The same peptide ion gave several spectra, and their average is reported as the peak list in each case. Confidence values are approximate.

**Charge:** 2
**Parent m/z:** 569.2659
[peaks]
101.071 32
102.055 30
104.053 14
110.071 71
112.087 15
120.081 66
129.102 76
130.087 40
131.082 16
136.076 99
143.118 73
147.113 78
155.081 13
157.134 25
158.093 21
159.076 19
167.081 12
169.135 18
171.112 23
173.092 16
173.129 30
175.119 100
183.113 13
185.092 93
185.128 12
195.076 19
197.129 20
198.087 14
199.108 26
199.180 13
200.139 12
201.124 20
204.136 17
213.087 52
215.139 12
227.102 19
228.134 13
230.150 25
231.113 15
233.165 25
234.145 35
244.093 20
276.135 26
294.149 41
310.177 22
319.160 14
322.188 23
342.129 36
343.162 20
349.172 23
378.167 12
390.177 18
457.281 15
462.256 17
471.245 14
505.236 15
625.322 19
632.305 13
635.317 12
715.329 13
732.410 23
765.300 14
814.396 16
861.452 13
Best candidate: DPEFQNIM(ox)K, 99%
Modified residues: oxidation on M8
Elemental formula: C49H76N12O17S
Explained intensity: 40%
Order not fixed by the main ion series: D1-P2, F4-I7
Peak annotations: Q immonium 101.071, E immonium 102.055, M immonium 104.053, F immonium 120.081, y1-H2O 129.102, y1-NH3 130.087, y1 147.113, a2 185.092, b2-H2O 195.076, b2 213.087, y2-CH4SO 230.150, y2-H2O 276.135, y2 294.149, b3 342.129, y6-NH3++ 390.177, y4-CH4SO 457.281, y5-NH3 632.305, y6-CH4SO 732.410, y7-CH4SO 861.452

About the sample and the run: organism=Escherichia coli. For these spectra the fragmentation method was HCD.